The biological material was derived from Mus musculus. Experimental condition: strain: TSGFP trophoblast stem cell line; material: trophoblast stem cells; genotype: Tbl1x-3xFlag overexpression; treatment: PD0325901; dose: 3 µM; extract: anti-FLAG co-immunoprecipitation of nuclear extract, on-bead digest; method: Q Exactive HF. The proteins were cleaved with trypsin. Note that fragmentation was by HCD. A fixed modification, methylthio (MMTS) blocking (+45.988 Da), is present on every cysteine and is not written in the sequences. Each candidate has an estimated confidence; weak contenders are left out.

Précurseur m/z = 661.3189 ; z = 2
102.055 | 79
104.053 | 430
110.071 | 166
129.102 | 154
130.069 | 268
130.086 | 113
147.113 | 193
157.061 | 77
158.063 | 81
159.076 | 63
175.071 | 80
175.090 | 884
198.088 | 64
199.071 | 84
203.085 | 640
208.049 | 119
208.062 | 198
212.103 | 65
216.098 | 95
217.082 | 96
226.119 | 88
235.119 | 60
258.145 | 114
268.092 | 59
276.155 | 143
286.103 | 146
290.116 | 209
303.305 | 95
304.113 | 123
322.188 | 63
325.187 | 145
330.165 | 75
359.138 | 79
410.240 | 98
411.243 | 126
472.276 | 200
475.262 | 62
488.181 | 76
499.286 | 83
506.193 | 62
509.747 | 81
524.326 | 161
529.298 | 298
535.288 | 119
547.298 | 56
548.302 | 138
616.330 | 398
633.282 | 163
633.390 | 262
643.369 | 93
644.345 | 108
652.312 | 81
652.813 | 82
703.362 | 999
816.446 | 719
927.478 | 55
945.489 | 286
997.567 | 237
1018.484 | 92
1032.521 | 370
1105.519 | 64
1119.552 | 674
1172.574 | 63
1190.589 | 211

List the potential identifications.
MASSELSSGPVEK
Certainty: 99%

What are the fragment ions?
* 102.055 = imm. E
* 104.053 = imm. M
* 129.102 = y1-18
* 130.086 = y1-17
* 147.113 = y1
* 157.061 = int(SS-18)
* 159.076 = int(AS)
* 175.071 = int(SS)
* 175.090 = a2
* 199.071 = int(SE-18)
* 203.085 = b2
* 217.082 = int(SE)
* 258.145 = y2-18
* 276.155 = y2
* 286.103 = int(SSE-18)
* 290.116 = b3
* 304.113 = int(SSE)
* 330.165 = int(SEL)
* 359.138 = b4-18
* 472.276 = y4
* 488.181 = b5-18
* 506.193 = b5
* 529.298 = y5
* 616.330 = y6
* 652.312 = precursor-18^2+
* 652.813 = precursor-18^2+ isotope
* 703.362 = y7
* 816.446 = y8
* 927.478 = y9-18
* 945.489 = y9
* 1032.521 = y10
* 1119.552 = y11
* 1172.574 = y12-18
* 1190.589 = y12